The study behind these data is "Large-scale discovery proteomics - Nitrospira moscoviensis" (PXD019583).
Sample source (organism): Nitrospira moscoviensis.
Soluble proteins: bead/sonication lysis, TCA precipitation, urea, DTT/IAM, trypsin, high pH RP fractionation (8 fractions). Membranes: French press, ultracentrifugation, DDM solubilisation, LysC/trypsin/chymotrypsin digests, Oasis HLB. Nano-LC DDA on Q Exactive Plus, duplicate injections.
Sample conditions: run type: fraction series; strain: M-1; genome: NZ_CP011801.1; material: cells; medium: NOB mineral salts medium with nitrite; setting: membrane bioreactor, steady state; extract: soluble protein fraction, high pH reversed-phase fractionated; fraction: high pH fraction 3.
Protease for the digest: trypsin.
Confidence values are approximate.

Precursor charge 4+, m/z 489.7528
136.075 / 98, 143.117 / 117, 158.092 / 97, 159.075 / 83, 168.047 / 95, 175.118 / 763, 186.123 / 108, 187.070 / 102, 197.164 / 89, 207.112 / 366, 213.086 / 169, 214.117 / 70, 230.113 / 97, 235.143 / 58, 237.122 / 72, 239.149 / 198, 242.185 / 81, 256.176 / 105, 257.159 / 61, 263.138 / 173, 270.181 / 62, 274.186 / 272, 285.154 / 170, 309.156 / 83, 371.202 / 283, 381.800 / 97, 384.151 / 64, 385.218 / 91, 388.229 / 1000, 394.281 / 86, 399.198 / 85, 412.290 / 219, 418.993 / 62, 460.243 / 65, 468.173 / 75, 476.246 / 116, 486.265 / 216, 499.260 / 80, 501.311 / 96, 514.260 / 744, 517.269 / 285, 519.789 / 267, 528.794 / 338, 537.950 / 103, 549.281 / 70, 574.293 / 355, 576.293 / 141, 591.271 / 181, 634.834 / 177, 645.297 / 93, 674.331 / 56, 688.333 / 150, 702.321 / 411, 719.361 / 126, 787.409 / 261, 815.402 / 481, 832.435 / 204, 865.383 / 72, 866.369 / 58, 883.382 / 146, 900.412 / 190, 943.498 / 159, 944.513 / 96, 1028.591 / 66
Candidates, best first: {"VREEMGIKLPDNGENVR": 0.99}
Modified residues: none | Calculated monoisotopic mass: 1954.9895 Da | Precursor error: -3.8 ppm | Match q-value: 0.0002 | Order taken from the database: V1-R2, P10-D11
Marked peaks:
136.075 / 98 <?>, 143.117 / 117 <?>, 158.092 / 97 <y1-17>, 159.075 / 83 <GE-28 internal>, 168.047 / 95 <?>, 175.118 / 763 <y1>, 186.123 / 108 <NV-28 internal>, 187.070 / 102 <GE internal>, 197.164 / 89 <?>, 207.112 / 366 <?>, 213.086 / 169 <PD internal>, 214.117 / 70 <NV internal>, 230.113 / 97 <?>, 235.143 / 58 <?>, 237.122 / 72 <?>, 239.149 / 198 <b2-17>, 242.185 / 81 <IK internal>, 256.176 / 105 <b2>, 257.159 / 61 <y2-17>, 263.138 / 173 <?>, 270.181 / 62 <?>, 274.186 / 272 <y2>, 285.154 / 170 <?>, 309.156 / 83 <?>, 371.202 / 283 <y3-17>, 381.800 / 97 <?>, 384.151 / 64 <PDNG internal>, 385.218 / 91 <b3>, 388.229 / 1000 <y3>, 394.281 / 86 <?>, 399.198 / 85 <b7-18^2+>, 412.290 / 219 <GIKL internal>, 418.993 / 62 <?>, 460.243 / 65 <?>, 468.173 / 75 <?>, 476.246 / 116 <?>, 486.265 / 216 <a4>, 499.260 / 80 <y4-18>, 501.311 / 96 <?>, 514.260 / 744 <b4>, 517.269 / 285 <y4>, 519.789 / 267 <b9-18^2+>, 528.794 / 338 <b9^2+>, 537.950 / 103 <?>, 549.281 / 70 <?>, 574.293 / 355 <y5>, 576.293 / 141 <?>, 591.271 / 181 <?>, 634.834 / 177 <b11^2+>, 645.297 / 93 <b5>, 674.331 / 56 <?>, 688.333 / 150 <y6>, 702.321 / 411 <b6>, 719.361 / 126 <?>, 787.409 / 261 <a7>, 815.402 / 481 <b7>, 832.435 / 204 <?>, 865.383 / 72 <?>, 866.369 / 58 <?>, 883.382 / 146 <y8-17>, 900.412 / 190 <y8>, 943.498 / 159 <b8>, 944.513 / 96 <?>, 1028.591 / 66 <?>